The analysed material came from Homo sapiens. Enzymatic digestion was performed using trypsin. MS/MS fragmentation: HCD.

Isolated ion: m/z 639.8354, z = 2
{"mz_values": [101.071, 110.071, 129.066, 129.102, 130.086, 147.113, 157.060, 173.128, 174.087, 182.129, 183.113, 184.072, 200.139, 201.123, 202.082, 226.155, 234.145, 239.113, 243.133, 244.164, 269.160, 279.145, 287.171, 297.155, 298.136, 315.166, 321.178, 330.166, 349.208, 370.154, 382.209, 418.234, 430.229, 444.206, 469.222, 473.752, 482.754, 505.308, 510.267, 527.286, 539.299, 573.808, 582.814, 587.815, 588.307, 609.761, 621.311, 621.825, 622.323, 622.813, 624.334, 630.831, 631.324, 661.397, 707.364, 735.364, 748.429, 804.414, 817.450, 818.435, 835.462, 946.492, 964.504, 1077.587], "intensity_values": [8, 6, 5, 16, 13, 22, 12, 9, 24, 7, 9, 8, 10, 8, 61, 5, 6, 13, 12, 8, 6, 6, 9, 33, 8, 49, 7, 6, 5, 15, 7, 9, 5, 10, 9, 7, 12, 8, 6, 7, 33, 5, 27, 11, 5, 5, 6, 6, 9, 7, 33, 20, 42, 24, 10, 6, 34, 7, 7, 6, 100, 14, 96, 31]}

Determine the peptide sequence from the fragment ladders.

Precursor m/z 639.8354, charge 2+, neutral mass 1277.656 Da.

y ladder from the C-terminus, baseline water + proton = 19.018:
y1 147.113: +128.095 = K
y3 349.208: +202.095 = a gap (could be A + M, or T + T, in either order)
y4 505.308: +156.100 = R
y ion 661.397: +156.089 = a gap (could be R, or G + V, in either order)
y ion 748.429: +87.032 = S
y ion 835.462: +87.033 = S
y ion 964.504: +129.042 = E
y ion 1077.587: +113.083 = L/I
End of the y ladder to MH+: 201.08 = a gap (could be N + S, in either order)

b series read N-terminus first; origin at a proton (1.007):
b2 202.082: +201.075 = a gap (could be N + S, in either order)
b3 315.166: +113.084 = L/I
b4 444.206: +129.040 = E

What the steps support is [gap 201.075]LESS[gap 156.089]R[gap 202.095]K; they leave the rest open. I and L are not distinguished.

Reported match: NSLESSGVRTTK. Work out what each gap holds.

201.075: NS, 201.075 by calculation
156.089: GV, 156.090 by calculation
202.095: TT, 202.095 by calculation
The peptide's calculated mass is 1277.658 Da.

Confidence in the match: firm
Marked peaks: y1-18 at 129.10 | y1-17 at 130.09 | y1 at 147.11 | internal SL-28 at 173.13 | a2 at 174.09 | internal SL-18 at 183.11 | b2-18 at 184.07 | internal SL at 201.12 | b2 at 202.08 | internal LE at 243.13 | a3 at 287.17 | b3-18 at 297.16 | b3-17 at 298.14 | b3 at 315.17 | internal SLE at 330.17 | y3 at 349.21 | y8^2 at 418.23 | b4 at 444.21 | y9-18^2 at 473.75 | y9^2 at 482.75 | y4 at 505.31 | y10^2 at 539.30 | y11-18^2 at 573.81 | y11^2 at 582.81 | parent-18^2 at 630.83 | parent-17^2 at 631.32 | y6 at 661.40 | y7 at 748.43 | y8-18 at 817.45 | y8-17 at 818.44 | y8 at 835.46 | y9-18 at 946.49 | y9 at 964.50 | y10 at 1077.59